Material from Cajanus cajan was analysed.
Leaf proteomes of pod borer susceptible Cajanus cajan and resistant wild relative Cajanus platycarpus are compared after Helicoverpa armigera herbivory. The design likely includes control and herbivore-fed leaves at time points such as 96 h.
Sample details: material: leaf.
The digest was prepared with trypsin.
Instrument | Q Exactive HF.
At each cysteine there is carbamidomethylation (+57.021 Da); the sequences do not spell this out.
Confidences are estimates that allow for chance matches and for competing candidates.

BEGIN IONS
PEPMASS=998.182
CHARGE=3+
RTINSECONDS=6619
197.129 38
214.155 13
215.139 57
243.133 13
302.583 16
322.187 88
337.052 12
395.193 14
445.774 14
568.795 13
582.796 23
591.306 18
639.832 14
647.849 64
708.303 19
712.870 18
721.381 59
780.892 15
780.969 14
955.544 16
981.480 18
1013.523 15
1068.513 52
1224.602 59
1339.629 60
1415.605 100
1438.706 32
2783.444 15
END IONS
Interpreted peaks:
322.187  y2 +FR
981.480  y8
1068.513  y9 +S
1224.602  y11 +GV
1339.629  y12 +D
1438.706  y13 +V
1013.523  b8
591.306  b10^2+ +PA
647.849  b11^2+ +L
721.381  b12^2+ +F
582.796  b10-17^2+
712.870  b12-17^2+
214.155  a2
Peptide matches: {"QILDSYRHPALFIVDGVSSICALDFR": "90%"}
Calculated monoisotopic mass: 2991.5277 Da
Matched intensity: 58%
Bonds covered: 10 of 25
Protein match: alanine--glyoxylate transaminase (KK1_023265, A0A151T1I8)
Order not shown by the fragments: Q1-H8, P9-A10, G16-V17, S19-D24, F25-R26